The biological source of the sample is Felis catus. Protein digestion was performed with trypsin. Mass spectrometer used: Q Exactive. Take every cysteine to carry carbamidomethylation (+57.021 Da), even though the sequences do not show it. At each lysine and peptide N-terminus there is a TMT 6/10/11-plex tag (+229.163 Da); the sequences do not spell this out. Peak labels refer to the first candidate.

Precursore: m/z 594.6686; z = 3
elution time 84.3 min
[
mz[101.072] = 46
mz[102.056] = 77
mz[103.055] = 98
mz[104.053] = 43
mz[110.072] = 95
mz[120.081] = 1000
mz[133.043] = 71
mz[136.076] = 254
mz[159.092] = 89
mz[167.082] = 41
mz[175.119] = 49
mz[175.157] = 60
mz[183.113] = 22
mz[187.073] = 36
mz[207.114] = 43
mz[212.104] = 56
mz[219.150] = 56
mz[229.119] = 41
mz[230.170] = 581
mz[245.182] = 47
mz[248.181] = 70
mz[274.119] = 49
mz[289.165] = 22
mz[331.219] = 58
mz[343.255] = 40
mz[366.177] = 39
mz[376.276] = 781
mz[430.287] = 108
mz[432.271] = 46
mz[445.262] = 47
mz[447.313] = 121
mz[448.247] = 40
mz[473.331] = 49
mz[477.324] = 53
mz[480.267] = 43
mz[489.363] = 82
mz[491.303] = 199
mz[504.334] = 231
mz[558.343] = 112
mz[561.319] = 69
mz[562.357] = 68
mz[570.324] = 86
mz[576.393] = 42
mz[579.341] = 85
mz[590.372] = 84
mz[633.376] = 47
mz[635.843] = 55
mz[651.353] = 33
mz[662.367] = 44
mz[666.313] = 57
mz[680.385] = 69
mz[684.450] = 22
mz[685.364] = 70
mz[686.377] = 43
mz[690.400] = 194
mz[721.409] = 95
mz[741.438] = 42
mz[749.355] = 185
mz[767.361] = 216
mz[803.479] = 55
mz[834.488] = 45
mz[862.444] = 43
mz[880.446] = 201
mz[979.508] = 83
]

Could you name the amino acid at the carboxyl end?
Lysine, symbol K.

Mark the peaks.
imm. E at 102.056, imm. M at 104.053, intact tag at 230.170, y1 at 376.276, y2-NH3 at 430.287, y2 at 447.313, b2 at 448.247, y3 at 504.334, y4 at 633.376, b4 at 666.313, y5 at 690.400, b5-H2O at 749.355, b5 at 767.361, y6 at 803.479, b6-H2O at 862.444, b6 at 880.446, b7 at 979.508

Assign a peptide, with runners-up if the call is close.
{"MSMSTLVLGEGAK": 0.99}

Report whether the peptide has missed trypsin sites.
The peptide contains none.